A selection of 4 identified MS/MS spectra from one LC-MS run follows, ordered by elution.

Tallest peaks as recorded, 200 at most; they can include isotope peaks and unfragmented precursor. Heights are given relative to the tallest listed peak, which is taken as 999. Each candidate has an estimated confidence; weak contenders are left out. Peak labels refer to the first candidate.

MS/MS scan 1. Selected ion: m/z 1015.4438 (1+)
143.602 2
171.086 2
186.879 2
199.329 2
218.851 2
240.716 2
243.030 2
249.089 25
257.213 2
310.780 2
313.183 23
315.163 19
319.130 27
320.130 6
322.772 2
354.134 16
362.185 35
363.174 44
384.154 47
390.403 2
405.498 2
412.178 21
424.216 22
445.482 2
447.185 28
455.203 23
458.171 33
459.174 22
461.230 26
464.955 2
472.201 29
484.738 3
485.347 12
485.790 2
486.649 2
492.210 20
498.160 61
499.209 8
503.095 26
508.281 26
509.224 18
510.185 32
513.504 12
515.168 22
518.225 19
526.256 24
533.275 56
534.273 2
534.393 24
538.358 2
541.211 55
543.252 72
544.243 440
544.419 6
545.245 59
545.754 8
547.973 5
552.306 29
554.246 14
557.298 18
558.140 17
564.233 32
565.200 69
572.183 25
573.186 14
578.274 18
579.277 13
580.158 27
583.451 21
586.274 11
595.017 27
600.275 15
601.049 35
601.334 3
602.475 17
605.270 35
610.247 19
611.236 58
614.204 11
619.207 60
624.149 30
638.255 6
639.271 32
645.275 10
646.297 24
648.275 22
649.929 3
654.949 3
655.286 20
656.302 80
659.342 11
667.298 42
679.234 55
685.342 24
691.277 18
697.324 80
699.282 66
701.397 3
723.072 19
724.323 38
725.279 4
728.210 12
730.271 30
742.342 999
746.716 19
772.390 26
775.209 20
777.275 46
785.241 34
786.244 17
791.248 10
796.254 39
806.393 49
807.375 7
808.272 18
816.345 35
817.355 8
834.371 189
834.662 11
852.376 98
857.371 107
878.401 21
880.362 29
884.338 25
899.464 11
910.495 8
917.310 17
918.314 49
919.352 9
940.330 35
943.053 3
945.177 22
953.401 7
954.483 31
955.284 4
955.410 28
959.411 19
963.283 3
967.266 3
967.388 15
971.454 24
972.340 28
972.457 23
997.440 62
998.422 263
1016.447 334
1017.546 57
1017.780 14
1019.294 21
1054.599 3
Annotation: 319.130 (y(2)), 320.130 (y(2) 13C), 363.174 (int. PQH), 424.216 (int. PTPQ), 447.185 (y(3)), 472.201 (b(5)), 544.243 (y(4)), 545.245 (y(4) 13C), 645.275 (y(5)), 697.324 (b(7)), 724.323 (y(6)-18), 742.342 (y(6)), 816.345 (b(8)-18), 817.355 (b(8)-18 13C), 834.371 (b(8)), 857.371 (y(7)), 997.440 (parent-18), 998.422 (parent-17)
Suggested sequence: GTDPTPQHY - secure, 99%
Modified residues: none; Formula: C44H62N12O16; Protein's organism: Homo sapiens; Observed mass: 1014.437 Da

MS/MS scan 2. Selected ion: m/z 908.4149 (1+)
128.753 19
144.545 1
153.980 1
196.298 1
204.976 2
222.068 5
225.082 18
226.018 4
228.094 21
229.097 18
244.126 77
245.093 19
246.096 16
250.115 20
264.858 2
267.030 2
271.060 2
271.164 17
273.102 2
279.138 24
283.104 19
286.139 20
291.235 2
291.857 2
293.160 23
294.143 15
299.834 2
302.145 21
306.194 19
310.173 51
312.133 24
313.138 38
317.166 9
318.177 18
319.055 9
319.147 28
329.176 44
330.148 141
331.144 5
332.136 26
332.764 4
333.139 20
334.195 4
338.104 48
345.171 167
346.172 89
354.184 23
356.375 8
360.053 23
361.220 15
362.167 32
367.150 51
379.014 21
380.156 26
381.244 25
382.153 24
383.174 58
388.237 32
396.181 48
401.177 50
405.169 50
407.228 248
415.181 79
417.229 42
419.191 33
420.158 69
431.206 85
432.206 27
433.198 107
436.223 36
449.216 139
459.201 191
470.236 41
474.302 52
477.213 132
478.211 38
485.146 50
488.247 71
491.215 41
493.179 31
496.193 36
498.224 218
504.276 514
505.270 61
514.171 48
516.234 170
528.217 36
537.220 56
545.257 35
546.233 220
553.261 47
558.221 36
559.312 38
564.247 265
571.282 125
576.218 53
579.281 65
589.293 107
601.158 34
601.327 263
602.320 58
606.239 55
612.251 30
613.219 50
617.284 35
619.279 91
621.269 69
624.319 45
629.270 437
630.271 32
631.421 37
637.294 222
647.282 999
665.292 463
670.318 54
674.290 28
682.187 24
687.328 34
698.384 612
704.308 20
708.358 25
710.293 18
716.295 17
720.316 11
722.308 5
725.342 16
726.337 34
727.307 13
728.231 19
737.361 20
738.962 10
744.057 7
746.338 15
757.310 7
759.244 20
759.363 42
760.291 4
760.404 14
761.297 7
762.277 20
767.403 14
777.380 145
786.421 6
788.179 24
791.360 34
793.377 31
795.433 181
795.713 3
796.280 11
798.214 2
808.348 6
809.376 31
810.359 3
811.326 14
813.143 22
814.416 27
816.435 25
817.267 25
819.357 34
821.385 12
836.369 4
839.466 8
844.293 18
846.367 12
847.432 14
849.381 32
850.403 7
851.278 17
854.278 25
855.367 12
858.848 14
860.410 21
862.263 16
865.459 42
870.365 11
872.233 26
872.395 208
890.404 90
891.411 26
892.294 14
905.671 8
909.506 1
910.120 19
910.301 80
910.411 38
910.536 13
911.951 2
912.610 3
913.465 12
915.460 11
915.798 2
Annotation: 244.126 (y(3)), 286.139 (int. STP), 302.145 (a(3)), 330.148 (b(3)), 345.171 (y(4)), 346.172 (int. PTF), 449.216 (a(4)), 459.201 (b(4)-18), 477.213 (b(4)), 478.211 (b(4) 13C), 546.233 (b(5)-18), 564.247 (b(5)), 579.281 (y(6)), 637.294 (a(6)), 647.282 (b(6)-18), 665.292 (b(6)), 759.363 (y(8)-18), 777.380 (y(8)), 791.360 (a(8)), 819.357 (b(8)), 890.404 (parent-18), 891.411 (parent-18 13C)
Suggested sequence: MPTFSTPGA - secure, 99%
Modified residues: none; Formula: C40H61N9O13S; Protein's organism: Homo sapiens; Observed mass: 907.408 Da

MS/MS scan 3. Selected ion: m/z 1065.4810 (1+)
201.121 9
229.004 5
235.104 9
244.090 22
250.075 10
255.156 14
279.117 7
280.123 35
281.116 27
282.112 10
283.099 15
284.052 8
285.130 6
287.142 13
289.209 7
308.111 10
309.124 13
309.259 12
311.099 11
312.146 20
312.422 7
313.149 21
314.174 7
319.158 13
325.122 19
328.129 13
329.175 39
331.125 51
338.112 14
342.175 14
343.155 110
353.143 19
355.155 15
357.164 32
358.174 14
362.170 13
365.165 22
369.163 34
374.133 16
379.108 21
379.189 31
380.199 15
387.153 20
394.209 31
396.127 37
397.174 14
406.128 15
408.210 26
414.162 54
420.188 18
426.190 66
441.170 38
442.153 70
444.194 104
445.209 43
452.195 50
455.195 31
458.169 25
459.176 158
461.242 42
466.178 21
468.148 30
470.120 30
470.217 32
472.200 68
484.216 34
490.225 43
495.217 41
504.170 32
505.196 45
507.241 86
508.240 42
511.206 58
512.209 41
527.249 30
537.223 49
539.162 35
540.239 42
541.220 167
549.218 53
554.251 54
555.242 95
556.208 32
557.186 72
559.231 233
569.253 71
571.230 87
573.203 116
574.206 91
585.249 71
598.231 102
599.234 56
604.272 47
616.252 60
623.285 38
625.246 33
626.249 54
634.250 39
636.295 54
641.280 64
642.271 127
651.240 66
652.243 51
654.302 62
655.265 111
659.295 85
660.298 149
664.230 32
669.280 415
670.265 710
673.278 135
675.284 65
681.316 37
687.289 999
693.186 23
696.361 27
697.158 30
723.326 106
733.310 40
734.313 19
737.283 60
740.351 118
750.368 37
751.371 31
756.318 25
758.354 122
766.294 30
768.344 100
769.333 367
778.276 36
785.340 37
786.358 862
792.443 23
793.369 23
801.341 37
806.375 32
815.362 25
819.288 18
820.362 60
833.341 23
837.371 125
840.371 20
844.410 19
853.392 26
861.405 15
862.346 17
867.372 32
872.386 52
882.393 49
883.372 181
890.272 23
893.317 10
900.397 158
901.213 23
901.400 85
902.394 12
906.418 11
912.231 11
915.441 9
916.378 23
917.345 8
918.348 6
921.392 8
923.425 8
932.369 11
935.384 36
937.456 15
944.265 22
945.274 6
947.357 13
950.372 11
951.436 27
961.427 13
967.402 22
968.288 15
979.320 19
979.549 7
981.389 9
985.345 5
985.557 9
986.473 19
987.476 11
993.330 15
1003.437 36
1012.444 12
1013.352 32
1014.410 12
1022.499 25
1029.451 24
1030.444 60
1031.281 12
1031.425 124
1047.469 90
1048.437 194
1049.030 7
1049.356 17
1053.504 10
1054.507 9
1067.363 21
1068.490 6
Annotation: 201.121 (a(2)), 244.090 (int. DGA), 280.123 (y(2)), 329.175 (int. INT), 331.125 (int. NTD), 342.175 (int. GAVN), 343.155 (b(3)), 379.189 (y(3)), 380.199 (y(3) 13C), 444.194 (b(4)), 490.225 (y(5)-17), 507.241 (y(5)), 508.240 (y(5) 13C), 541.220 (b(5)-18), 559.231 (b(5)), 598.231 (b(6)-18), 599.234 (b(6)-18 13C), 604.272 (y(6)-18), 616.252 (b(6)), 659.295 (a(7)), 669.280 (b(7)-18), 670.265 (b(7)-17), 687.289 (b(7)), 723.326 (y(7)), 758.354 (a(8)), 768.344 (b(8)-18), 769.333 (b(8)-17), 786.358 (b(8)), 820.362 (y(8)-17), 837.371 (y(8)), 882.393 (b(9)-18), 883.372 (b(9)-17), 900.397 (b(9)), 901.400 (b(9) 13C), 902.394 (b(9) 13C2), 1047.469 (parent-18), 1048.437 (parent-17)
Suggested sequence: DINTDGAVNF - secure, 99%
Modified residues: none; Formula: C45H68N12O18; Protein's organism: Homo sapiens; Observed mass: 1064.474 Da

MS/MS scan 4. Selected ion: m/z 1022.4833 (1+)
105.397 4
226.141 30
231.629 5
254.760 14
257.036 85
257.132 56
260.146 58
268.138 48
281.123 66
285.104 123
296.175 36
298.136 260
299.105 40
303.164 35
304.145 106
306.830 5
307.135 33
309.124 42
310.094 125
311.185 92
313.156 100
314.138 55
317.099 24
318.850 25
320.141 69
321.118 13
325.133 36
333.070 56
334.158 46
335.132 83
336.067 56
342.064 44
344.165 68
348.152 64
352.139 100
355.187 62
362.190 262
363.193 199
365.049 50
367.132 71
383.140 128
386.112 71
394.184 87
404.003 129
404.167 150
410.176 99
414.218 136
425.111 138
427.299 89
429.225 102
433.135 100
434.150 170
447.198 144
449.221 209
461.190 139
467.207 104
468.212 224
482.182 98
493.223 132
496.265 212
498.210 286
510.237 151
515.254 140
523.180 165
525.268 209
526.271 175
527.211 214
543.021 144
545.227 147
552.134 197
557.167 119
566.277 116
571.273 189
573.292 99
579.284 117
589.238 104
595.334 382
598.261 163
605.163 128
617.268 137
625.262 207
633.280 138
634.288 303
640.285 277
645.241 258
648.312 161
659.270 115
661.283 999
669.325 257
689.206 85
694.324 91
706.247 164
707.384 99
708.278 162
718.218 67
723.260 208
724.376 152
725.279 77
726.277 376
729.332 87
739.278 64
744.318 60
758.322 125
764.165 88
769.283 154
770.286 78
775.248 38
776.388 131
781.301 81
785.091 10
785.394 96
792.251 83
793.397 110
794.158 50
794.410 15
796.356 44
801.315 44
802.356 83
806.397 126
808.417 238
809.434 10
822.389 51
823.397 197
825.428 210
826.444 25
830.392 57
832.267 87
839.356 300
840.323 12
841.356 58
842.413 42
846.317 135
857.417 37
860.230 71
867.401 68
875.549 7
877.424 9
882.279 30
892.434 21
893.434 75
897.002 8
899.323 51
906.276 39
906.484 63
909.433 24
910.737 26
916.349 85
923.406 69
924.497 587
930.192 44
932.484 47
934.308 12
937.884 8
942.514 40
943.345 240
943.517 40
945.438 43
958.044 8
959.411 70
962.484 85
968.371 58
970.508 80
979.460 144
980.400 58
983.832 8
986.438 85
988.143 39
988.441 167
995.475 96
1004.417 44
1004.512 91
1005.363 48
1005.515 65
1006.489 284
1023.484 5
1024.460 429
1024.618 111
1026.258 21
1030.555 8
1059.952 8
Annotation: 298.136 (b(3)), 362.190 (y(3)), 498.210 (b(5)), 525.268 (y(4)), 633.280 (a(6)), 661.283 (b(6)), 758.322 (b(7)), 822.389 (y(7)), 839.356 (b(8)-18), 857.417 (b(8)), 893.434 (y(8))
Suggested sequence: EAPEAYPVF - probable, 90%
Modified residues: none; Formula: C49H67N9O15; Protein's organism: Homo sapiens; Observed mass: 1021.476 Da

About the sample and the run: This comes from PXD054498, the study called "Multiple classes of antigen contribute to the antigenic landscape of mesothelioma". Sample origin: Homo sapiens. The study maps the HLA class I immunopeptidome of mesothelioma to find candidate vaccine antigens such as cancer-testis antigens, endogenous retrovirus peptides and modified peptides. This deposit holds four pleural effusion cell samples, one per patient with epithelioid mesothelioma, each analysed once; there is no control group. Conditions of this sample: material: pleural effusion cells; clinical group: epithelioid malignant pleural mesothelioma; extract: HLA class I peptides (W6/32 immunoprecipitation). Peptides analyzed as is, no protease digest. Acquisition instrument: Bruker Daltonics timsTOF series.